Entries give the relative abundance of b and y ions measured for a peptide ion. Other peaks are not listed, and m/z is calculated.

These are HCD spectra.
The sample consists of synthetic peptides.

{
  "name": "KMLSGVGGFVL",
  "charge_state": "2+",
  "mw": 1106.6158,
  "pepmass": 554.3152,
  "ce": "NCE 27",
  "moz": [132.102,231.170,365.699,373.227,439.234,488.768,616.349,673.370,730.392,735.404,877.460,976.528],
  "relInt": [300,190,10,30,70,30,90,20,170,20,999,470],
  "annotation": ["y(1)","y(2)","b(8)++","b(3)","b(9)++","b(10)++","b(6)","b(7)","b(8)","y(8)","b(9)","b(10)"]
}

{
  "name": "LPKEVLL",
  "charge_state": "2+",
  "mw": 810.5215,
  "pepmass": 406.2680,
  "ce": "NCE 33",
  "moz": [132.102,211.144,245.186,284.179,339.239,349.726,468.282,567.350,601.392,680.434,698.445],
  "relInt": [599,80,140,40,100,160,350,999,130,260,310],
  "annotation": ["y(1)","b(2)","y(2)","b(5)++","b(3)","y(6)++","b(4)","b(5)","y(5)","b(6)","y(6)"]
}

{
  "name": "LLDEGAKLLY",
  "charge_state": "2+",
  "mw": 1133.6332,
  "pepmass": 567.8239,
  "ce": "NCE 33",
  "moz": [182.081,227.175,295.165,342.202,420.745,471.245,528.266,536.344,599.304,607.381,664.403,727.398,793.445,840.483,908.472,953.567,1021.556],
  "relInt": [500,599,110,230,20,40,10,190,100,70,260,999,210,609,899,170,180],
  "annotation": ["y(1)","b(2)","y(2)","b(3)","b(8)++","b(4)","b(5)","y(4)","b(6)","y(5)","y(6)","b(7)","y(7)","b(8)","y(8)","b(9)","y(9)"]
}

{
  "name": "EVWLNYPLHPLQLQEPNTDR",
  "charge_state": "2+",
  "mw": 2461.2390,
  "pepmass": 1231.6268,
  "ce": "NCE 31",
  "moz": [175.119,229.118,290.146,391.194,415.198,528.282,602.289,642.325,655.839,724.368,731.332,805.388,829.436,859.390,910.968,967.990,972.474,1015.525,1024.532,1100.533,1117.571,1152.584,1213.617,1310.670,1362.720,1447.729,1490.779,1560.813,1603.863,1657.866,1731.922,1820.929,1860.964,1934.972],
  "relInt": [195,65,22,54,282,109,456,119,22,87,98,185,261,87,152,87,109,22,76,76,119,185,76,999,11,185,22,43,22,423,22,43,43,54],
  "annotation": ["y(1)","b(2)","y(2)","y(3)","b(3)","b(4)","y(5)","b(5)","y(11)++","y(12)++","y(6)","b(6)","y(14)++","y(7)","y(15)++","y(16)++","y(8)","b(8)","y(17)++","y(9)","y(18)++","b(9)","y(10)","y(11)","b(11)","y(12)","b(12)","y(13)","b(13)","y(14)","b(14)","y(15)","b(15)","y(16)"]
}

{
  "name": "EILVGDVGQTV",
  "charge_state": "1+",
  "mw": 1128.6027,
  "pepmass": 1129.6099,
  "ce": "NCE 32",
  "moz": [118.086,219.134,243.134,347.193,356.218,404.214,455.286,503.282,512.308,618.309,627.335,675.331,726.403,774.399,783.425,887.483,911.483],
  "relInt": [40,100,689,80,999,60,310,90,70,30,539,80,160,70,70,30,30],
  "annotation": ["y(1)","y(2)","b(2)","y(3)","b(3)","y(4)","b(4)","y(5)","b(5)","y(6)","b(6)","y(7)","b(7)","y(8)","b(8)","y(9)","b(9)"]
}

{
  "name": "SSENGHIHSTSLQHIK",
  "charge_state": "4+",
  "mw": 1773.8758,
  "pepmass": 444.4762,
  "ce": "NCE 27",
  "moz": [147.113,175.071,199.132,260.197,263.161,319.703,350.861,363.219,397.256,413.743,431.694,434.242,453.249,457.259,491.264,525.314,525.788,534.278,563.289,569.250,582.330,638.398,650.860,679.370,689.821,725.430,736.392,826.478,913.510,1050.569],
  "relInt": [375,853,42,208,42,42,42,62,291,62,208,125,375,291,916,291,291,749,999,229,187,208,125,500,125,603,749,250,354,125],
  "annotation": ["y(1)","b(2)","y(3)++","y(2)","y(4)++","y(5)++","y(9)+++","y(6)++","y(3)","y(7)++","b(8)++","y(11)+++","y(12)+++","y(8)++","y(13)+++","y(4)","y(9)++","y(14)+++","y(15)+++","b(11)++","y(10)++","y(5)","y(11)++","y(12)++","b(13)++","y(6)","y(13)++","y(7)","y(8)","y(9)"]
}

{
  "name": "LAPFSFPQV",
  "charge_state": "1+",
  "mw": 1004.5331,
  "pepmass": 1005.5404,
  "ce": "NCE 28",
  "moz": [246.145,282.181,343.198,429.250,490.266,516.282,577.298,663.350,760.403,821.419,888.461,892.456],
  "relInt": [30,20,999,20,160,30,30,170,10,340,10,10],
  "annotation": ["y(2)","b(3)","y(3)","b(4)","y(4)","b(5)","y(5)","b(6)","b(7)","y(7)","b(8)","y(8)"]
}

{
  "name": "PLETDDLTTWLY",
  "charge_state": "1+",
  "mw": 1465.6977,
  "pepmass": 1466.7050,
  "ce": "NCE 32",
  "moz": [211.144,340.187,441.234,556.261,671.288,784.372,885.420,986.468,1026.478,1172.547],
  "relInt": [260,559,300,490,999,310,130,90,20,20],
  "annotation": ["b(2)","b(3)","b(4)","b(5)","b(6)","b(7)","b(8)","b(9)","y(8)","b(10)"]
}

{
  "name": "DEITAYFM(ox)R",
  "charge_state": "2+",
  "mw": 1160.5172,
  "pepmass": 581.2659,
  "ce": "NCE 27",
  "moz": [175.119,245.077,322.154,358.161,402.689,459.209,469.223,530.246,632.286,703.323,804.371,917.455],
  "relInt": [40,899,30,150,20,130,140,20,360,460,999,220],
  "annotation": ["y(1)","b(2)","y(2)","b(3)","y(6)++","b(4)","y(3)","b(5)","y(4)","y(5)","y(6)","y(7)"]
}

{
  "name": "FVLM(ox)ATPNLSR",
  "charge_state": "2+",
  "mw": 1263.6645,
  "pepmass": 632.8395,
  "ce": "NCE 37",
  "moz": [175.119,247.144,262.151,293.669,344.193,360.228,375.235,453.229,489.278,507.264,586.331,687.378,758.416,890.444,905.451,1018.535],
  "relInt": [170,709,90,50,20,140,70,20,50,30,989,380,999,10,160,100],
  "annotation": ["y(1)","b(2)","y(2)","y(5)++","y(6)++","b(3)","y(3)","y(8)++","y(4)","b(4)","y(5)","y(6)","y(7)","b(8)","y(8)","y(9)"]
}

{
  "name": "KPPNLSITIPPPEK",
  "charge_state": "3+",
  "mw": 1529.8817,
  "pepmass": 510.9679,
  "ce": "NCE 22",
  "moz": [284.160,319.187,340.703,373.208,426.253,470.261,482.795,550.335,567.314,637.367,680.398,750.451,781.445,851.499,894.529,964.583],
  "relInt": [290,20,30,20,100,70,20,20,999,60,70,90,90,250,10,100],
  "annotation": ["y(5)++","b(6)++","y(6)++","y(3)","b(8)++","y(4)","b(9)++","b(5)","y(5)","b(6)","y(6)","b(7)","y(7)","b(8)","y(8)","b(9)"]
}

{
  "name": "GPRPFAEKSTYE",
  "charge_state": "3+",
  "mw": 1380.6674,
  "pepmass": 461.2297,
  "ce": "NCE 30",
  "moz": [148.060,155.081,278.156,311.124,311.183,313.674,378.195,442.243,485.759,536.283,555.304,617.814,626.341,755.383,827.378,883.478],
  "relInt": [999,40,20,70,180,90,40,50,60,260,250,60,230,400,40,130],
  "annotation": ["y(1)","b(2)","b(5)++","y(2)","b(3)","b(6)++","b(7)++","b(8)++","b(9)++","b(10)++","b(5)","b(11)++","b(6)","b(7)","y(7)","b(8)"]
}

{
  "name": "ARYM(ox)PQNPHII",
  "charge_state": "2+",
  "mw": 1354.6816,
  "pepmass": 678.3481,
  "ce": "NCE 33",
  "moz": [228.146,382.181,382.245,439.203,479.298,487.729,538.244,556.259,612.801,763.356,818.452,877.398,1111.510],
  "relInt": [50,60,90,589,220,120,320,709,90,100,70,999,80],
  "annotation": ["b(2)","b(6)++","y(3)","b(7)++","y(4)","b(8)++","b(4)","b(9)++","b(10)++","b(6)","y(7)","b(7)","b(9)"]
}